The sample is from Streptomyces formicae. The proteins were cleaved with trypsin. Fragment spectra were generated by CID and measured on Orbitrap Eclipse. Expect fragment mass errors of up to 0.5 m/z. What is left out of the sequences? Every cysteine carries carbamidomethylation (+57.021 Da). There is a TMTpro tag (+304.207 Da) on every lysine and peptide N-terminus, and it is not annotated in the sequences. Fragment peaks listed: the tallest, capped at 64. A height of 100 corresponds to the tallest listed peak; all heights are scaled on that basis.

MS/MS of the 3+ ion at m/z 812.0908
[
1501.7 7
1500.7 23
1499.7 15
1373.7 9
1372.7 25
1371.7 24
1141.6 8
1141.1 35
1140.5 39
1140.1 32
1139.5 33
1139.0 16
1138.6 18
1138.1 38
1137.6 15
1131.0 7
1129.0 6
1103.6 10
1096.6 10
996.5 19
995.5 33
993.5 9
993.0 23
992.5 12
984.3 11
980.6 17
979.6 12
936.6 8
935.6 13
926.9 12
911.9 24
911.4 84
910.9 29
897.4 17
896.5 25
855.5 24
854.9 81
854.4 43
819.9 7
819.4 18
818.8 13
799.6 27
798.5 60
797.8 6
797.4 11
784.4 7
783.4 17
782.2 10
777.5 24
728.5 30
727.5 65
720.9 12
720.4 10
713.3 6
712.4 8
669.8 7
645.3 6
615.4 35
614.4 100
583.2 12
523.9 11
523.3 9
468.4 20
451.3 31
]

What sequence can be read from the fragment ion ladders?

The precursor m/z of 812.0908 at charge 3+ translates to a neutral mass of 2433.251 Da.

y fragments, read from the C-terminus, starting with one water and one proton (19.018):
y1 451.3: +432.3 = K(+304.21)
y2 614.4: +163.1 = Y
y3 727.5: +113.1 = L/I
y4 798.5: +71.0 = A
y5 935.6: +137.1 = H
Last y -> MH+ (whole peptide): 1498.7 = a gap of unknown composition

b series | from N-terminus | start H+ (1.007):
b2 583.2: +582.2 = a gap (could be D + Y, or F + M, or M + M(+15.99), after taking off the terminal +304.21, in either order)
b3 712.4: +129.2 = E
b4 783.4: +71.0 = A
b5 896.5: +113.1 = L/I
b6 995.5: +99.0 = V
b7 1096.6: +101.1 = T
b9 1371.7: +275.1 = a gap (could be C(+57.02) + D, or F + Q, or M(+15.99) + Q, in either order)
b10 1499.7: +128.0 = Q

Together the steps give [582.2 Da]EALVT[275.1 Da]QHALYK, with each open stretch written as its mass. L = Leu or Ile.

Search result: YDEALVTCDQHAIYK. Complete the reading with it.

The gap of 582.2 is (tmtpro)-YD, calculated 582.297.
The gap of 275.1 is C(cam)D, calculated 275.058.
The whole peptide comes to 2433.250 Da, against 2433.251 measured.

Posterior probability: 99%
Annotation:
ion	m/z
y1	451.3
y2	614.4
y3	727.5
y4	798.5
y5	935.6
y8^2+	669.8
y9^2+	720.4
y13^2+	926.9
y14^2+	984.3
b2	583.2
b3	712.4
b4	783.4
b5	896.5
b6	995.5
b7	1096.6
b9	1371.7
b10	1499.7
b11^2+	818.8
b12^2+	854.4
b13^2+	911.4
b14^2+	993.0
y5^2+ or b1	468.4
y2 isotope	615.4
y3 isotope	728.5
b4 isotope	784.4
y4 isotope	799.6
b5 isotope	897.4
y5 isotope	936.6
b6 isotope	996.5
b9 isotope	1372.7